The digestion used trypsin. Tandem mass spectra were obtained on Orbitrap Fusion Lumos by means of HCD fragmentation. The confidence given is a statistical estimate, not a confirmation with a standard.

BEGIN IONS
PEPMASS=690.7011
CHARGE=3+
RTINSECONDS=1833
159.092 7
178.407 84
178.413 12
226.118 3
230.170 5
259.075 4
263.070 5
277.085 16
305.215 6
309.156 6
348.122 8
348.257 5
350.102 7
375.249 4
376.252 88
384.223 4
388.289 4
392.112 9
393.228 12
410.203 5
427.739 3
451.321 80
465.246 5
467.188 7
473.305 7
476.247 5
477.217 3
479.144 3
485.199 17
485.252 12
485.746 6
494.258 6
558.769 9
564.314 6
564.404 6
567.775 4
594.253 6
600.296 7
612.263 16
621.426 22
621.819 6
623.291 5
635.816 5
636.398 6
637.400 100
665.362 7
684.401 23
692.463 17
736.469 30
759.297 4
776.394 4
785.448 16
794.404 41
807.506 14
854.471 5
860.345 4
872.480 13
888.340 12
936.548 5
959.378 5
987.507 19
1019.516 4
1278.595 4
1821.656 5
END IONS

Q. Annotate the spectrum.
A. immonium W 159.092, internal-M(ox)E-H2O 259.075, internal-DM(ox) 263.070, internal-M(ox)E 277.085, cleaved tag 305.215, internal-PPN 309.156, internal-M(ox)EA 348.122, a(1) 348.257, internal-SDM(ox) 350.102, b(1) 376.252, internal-DM(ox)E 392.112, internal-PPNT 410.203, y(1) 451.321, b(2) 473.305, internal-SDM(ox)E 479.144, internal-PPNTSD 612.263, y(2) 637.400, b(4) 684.401, y(3) 736.469, b(5) 785.448, y(4) 807.506, b(6)-H2O 854.471, b(6) 872.480, y(5) 936.548, b(7) 987.507

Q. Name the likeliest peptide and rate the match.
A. (tmtpro)-APPNTSDM(ox)EAVWK(tmtpro)
Confidence: 0.99

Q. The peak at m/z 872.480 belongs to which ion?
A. m/z 872.480 is b(6): the first 6 residues (APPNTS), charge 1+.

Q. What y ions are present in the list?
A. y1, y2, y3, y4 and y5.